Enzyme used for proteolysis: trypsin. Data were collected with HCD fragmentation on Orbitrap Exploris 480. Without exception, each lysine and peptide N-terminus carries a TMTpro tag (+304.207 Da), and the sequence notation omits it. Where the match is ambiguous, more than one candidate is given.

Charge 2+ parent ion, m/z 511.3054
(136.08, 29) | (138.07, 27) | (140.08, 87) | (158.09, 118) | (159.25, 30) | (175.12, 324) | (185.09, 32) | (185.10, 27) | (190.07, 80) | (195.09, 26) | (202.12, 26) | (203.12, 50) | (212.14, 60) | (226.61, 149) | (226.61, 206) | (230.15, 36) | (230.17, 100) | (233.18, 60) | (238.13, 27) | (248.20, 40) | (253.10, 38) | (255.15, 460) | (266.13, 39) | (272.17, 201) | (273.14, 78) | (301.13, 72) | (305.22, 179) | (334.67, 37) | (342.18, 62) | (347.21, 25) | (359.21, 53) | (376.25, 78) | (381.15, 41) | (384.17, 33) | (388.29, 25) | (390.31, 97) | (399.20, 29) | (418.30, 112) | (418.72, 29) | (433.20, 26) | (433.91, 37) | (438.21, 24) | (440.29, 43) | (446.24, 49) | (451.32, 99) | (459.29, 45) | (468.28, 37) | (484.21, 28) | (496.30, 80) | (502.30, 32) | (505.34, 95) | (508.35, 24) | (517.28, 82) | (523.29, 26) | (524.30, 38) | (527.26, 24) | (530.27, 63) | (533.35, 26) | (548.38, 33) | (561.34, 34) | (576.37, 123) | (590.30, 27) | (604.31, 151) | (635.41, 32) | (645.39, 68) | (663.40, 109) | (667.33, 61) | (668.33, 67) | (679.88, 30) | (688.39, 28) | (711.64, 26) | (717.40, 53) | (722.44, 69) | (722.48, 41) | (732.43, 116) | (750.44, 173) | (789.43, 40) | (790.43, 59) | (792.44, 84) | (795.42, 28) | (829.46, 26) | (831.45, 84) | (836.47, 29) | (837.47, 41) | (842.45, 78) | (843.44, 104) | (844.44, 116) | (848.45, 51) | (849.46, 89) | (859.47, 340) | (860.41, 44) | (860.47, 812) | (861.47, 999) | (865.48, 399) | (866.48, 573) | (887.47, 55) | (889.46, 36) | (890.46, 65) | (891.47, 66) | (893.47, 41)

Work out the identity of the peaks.
158.09: y1-NH3, 175.12: y1, 255.15: y2-NH3, 272.17: y2, 305.22: intact tag, 342.18: y3-NH3, 359.21: y3, 390.31: a1, 418.30: b1, 446.24: y4, 502.30: p-H2O++, 505.34: b2, 517.28: y5, 548.38: a3, 576.37: b3, 604.31: y6, 635.41: a4, 645.39: b4-H2O, 663.40: b4, 722.44: a5, 732.43: b5-H2O, 750.44: b5

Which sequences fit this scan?
ISASSPR 90%; else LSASSPR 10%